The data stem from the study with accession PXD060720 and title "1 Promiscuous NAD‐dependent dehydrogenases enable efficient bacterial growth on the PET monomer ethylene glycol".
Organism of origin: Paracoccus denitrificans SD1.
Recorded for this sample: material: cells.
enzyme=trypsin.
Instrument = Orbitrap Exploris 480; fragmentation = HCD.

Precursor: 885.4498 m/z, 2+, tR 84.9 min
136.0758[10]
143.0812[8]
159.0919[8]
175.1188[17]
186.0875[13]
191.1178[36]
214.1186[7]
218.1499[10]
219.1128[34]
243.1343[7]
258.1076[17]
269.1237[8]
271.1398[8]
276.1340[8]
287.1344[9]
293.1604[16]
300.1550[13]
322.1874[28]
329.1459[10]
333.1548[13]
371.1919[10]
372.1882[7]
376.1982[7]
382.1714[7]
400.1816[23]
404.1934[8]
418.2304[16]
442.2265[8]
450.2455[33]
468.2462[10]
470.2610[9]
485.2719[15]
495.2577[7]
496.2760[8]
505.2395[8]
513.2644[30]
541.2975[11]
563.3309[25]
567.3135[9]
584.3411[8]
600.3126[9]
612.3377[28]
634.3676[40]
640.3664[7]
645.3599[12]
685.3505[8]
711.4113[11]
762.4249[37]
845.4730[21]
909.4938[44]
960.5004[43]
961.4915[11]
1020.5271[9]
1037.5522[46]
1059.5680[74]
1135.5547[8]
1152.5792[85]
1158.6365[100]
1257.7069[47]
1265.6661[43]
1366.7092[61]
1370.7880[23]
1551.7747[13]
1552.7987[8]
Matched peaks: y1 at 175.12, internal GQ at 186.09, a2 at 191.12, b2 at 219.11, internal GQT-H2O at 269.12, b3 at 276.13, internal GQT at 287.13, y2 at 322.19, internal FGQ at 333.15, a4 at 376.20, b4 at 404.19, y3 at 450.25, b5 at 505.24, y4 at 563.33, b6-H2O at 600.31, y5 at 634.37, y6 at 762.42, y7 at 909.49, y8-NH3 at 1020.53, y8 at 1037.55, y9-NH3 at 1135.55, y9 at 1152.58, y10 at 1265.67, y11 at 1366.71
Call: AFGQTLDQFQALQFR
Match confidence: secure, 99%
Calculated mass: 1768.8897 Da
Error: -2.6 ppm
Share of listed intensity explained: 47%
Cleavages seen: 13 of 14
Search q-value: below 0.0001
From protein: Acyl-CoA dehydrogenase domain protein (Pden_4480, A1BAK0)
Observed mass: 1768.885 Da
Further peaks fit a co-eluting peptide: AAAGELVVVDSLNIAEAK (2+), giving b2 at 143.08, b3 at 214.12, y2 at 218.15, b4 at 271.14, b5 at 400.18, y4 at 418.23, b6 at 513.26, b7 at 612.34, y6 at 645.36, y8 at 845.47, y9 at 960.50, y10 at 1059.57, y11 at 1158.64, y12 at 1257.71, y13 at 1370.79